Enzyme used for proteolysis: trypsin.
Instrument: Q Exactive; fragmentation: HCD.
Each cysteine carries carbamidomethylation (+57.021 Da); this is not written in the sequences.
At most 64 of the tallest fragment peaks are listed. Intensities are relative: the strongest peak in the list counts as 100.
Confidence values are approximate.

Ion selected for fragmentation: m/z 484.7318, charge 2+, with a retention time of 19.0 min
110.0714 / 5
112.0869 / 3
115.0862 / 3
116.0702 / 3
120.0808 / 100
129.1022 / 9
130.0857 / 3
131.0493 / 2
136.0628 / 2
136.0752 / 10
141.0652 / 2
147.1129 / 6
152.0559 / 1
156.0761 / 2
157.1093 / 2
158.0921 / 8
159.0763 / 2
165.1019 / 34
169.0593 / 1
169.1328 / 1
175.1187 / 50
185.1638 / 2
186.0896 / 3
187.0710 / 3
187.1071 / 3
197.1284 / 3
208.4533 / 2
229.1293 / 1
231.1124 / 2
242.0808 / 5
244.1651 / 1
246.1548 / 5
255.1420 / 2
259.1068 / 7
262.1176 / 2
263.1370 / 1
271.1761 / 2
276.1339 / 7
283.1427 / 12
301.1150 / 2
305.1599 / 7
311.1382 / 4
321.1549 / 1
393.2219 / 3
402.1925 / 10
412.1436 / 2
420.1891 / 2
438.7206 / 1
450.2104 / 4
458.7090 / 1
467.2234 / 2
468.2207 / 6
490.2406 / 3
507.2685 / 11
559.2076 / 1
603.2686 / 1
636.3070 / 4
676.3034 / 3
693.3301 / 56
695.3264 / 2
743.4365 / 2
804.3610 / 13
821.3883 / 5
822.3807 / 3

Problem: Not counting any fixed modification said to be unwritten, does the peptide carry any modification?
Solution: No modifications to list.

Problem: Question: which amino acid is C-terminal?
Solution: Residue: arginine (R).

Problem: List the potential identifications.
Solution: FQGENFAR
Conf.: confident
Also possible: -

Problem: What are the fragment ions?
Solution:
112.0869 imm(R-NH3)
120.0808 imm(F)
157.1093 y1-H2O
158.0921 y1-NH3
159.0763 int GE-CO
169.0593 int GE-H2O
175.1187 y1
187.0710 int GE
229.1293 y2-NH3
246.1548 y2
259.1068 b2-NH3
262.1176 int NF
276.1339 b2
301.1150 int GEN
305.1599 a3
393.2219 y3
402.1925 y7-H2O++
490.2406 y4-NH3
507.2685 y4
559.2076 b5-NH3
636.3070 y5
676.3034 y6-NH3
693.3301 y6
804.3610 y7-NH3
821.3883 y7

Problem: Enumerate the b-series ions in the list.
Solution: b2.

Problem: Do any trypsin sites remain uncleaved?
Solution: It has none.

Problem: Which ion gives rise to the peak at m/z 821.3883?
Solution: The peak at m/z 821.3883 is y7: the last 7 residues (QGENFAR), charge 1+.

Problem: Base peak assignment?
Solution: The signal at m/z 120.0808 corresponds to imm(F), namely the immonium ion of phenylalanine.